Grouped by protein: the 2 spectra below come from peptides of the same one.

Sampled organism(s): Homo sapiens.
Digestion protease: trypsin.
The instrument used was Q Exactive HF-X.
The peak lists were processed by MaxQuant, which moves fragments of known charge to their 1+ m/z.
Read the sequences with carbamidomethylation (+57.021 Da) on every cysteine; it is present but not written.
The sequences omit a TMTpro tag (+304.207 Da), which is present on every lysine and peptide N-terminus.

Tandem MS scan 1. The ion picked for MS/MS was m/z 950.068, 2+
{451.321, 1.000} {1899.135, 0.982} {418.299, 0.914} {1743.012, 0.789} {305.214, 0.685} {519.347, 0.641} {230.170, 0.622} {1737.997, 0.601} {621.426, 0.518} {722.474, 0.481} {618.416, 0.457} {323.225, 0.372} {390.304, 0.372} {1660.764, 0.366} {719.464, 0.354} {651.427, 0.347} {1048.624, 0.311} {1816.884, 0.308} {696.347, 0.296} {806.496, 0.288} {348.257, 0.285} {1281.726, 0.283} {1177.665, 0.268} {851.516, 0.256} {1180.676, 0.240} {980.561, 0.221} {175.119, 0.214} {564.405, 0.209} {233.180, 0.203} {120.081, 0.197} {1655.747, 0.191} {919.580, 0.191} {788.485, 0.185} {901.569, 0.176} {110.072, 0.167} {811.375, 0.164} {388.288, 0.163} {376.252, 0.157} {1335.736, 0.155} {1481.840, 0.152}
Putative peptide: LTVTSLQ[+0.9840]ETGLK [secure, 99%]
Labelled peaks: tag ion (305.214) | a1 (390.304) | b1 (418.299) | y1 (451.321) | b2 (519.347) | y2 (564.405) | b3 (618.416) | y3 (621.426) | b4 (719.464) | y4 (722.474) | b5-H2O (788.485) | b5 (806.496) | y5 (851.516) | b6-H2O (901.569) | b6 (919.580) | y6 (980.561) | b7 (1048.624) | b8 (1177.665) | y8 (1180.676) | y9 (1281.726) | b10 (1335.736) | y11 (1481.840) | parent (1899.135)

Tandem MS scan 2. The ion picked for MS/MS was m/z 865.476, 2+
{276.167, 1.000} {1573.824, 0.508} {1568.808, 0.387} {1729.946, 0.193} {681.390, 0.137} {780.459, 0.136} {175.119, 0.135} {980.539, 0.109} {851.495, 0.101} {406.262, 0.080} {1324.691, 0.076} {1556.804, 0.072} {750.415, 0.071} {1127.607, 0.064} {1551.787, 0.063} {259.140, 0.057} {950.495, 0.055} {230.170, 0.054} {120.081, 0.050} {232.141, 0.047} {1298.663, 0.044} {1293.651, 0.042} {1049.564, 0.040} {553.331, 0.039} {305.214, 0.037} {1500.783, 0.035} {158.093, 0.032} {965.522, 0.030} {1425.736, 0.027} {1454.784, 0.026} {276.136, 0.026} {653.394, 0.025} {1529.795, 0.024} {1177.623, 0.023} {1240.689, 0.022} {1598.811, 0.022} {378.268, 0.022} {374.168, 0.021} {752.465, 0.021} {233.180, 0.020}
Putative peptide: TFQVAEFIVDTR [secure, 99%]
Labelled peaks: F immonium (120.081) | y1-NH3 (158.093) | y1 (175.119) | y2-NH3 (259.140) | FQ internal (276.136) | y2 (276.167) | tag ion (305.214) | y3-NH3 (374.168) | a1 (378.268) | b1 (406.262) | b2 (553.331) | a3 (653.394) | b3 (681.390) | y6 (750.415) | a4 (752.465) | b4 (780.459) | b5 (851.495) | y8 (950.495) | b6 (980.539) | y9 (1049.564) | b7 (1127.607) | y10 (1177.623) | b8 (1240.689) | y11 (1324.691) | b10 (1454.784) | parent (1729.946)

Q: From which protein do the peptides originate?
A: Filamin-C (FLNC, Q14315).